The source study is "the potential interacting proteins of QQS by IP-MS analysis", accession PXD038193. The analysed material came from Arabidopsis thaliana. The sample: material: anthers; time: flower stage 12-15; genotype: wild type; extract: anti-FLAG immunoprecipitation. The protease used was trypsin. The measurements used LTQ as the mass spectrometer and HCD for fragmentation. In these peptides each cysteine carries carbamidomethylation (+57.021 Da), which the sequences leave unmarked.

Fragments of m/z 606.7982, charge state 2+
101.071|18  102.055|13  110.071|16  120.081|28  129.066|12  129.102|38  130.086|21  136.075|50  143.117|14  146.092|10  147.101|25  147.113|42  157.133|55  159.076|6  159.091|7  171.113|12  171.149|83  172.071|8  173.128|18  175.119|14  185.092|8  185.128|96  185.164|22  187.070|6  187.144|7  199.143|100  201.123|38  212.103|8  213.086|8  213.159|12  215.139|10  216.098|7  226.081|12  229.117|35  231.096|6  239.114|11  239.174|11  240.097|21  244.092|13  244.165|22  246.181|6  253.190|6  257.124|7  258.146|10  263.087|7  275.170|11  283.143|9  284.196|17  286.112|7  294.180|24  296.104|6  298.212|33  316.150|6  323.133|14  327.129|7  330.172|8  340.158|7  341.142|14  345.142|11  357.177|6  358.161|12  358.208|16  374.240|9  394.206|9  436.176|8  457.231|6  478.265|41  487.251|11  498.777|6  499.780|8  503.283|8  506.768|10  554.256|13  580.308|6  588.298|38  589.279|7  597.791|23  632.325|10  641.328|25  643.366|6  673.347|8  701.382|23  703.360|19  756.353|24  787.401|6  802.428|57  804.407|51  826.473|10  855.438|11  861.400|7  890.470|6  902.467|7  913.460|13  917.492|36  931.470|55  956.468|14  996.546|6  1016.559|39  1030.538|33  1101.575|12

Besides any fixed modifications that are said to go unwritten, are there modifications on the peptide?
Negative.

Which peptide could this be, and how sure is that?
QQTVDYPSFK [99%]

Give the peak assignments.
  101.071 a1
  120.081 immonium F
  129.102 y1-18
  130.086 y1-17
  136.075 immonium Y
  147.113 y1
  239.114 b2-18
  240.097 b2-17
  257.124 b2
  294.180 y2
  316.150 internal TVD
  340.158 b3-18
  341.142 b3-17
  478.265 y4
  554.256 b5-18
  597.791 prec-18^2
  641.328 y5
  756.353 y6
  956.468 y8

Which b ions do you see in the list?
b2.

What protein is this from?
GTP-binding nuclear protein Ran-1 (RAN1, P41916), residues 6 to 15 (not unique: other genes encoding it, 5).